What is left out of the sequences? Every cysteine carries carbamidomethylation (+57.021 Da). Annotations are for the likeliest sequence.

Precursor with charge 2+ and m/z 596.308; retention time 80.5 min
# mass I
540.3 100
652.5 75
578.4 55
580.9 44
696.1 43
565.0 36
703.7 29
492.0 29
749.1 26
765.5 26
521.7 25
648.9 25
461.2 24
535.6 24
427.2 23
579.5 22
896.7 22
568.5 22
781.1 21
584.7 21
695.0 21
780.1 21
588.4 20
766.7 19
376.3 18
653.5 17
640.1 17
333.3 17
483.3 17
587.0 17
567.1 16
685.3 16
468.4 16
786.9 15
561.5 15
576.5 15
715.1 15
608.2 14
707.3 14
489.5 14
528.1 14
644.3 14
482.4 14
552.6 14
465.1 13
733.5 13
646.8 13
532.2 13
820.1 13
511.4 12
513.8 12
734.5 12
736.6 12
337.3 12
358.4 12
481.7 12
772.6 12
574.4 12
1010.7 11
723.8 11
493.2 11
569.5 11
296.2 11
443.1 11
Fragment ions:
296.2,y2
358.4,b3-H2O
376.3,b3
427.2,y3
489.5,b4
540.3,y4
652.5,b5
653.5,b5 iso1
765.5,b6
Proposed peptide: LVYLYLMNY
Confidence in the match: high, 99%
Formula: C59H86N10O14S
Matched intensity: 22%
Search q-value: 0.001
Neutral mass: 1190.601 Da
Peptide ends: one end was not made by the enzyme
Stretches of unproven order: L1-Y3, N8-Y9

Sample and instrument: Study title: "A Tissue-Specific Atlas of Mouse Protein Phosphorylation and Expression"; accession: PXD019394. The sample is from Mus musculus. Proteins were digested with trypsin. Setup: LTQ Orbitrap, CID. Low-resolution MS/MS; allow 0.5 m/z on fragment masses.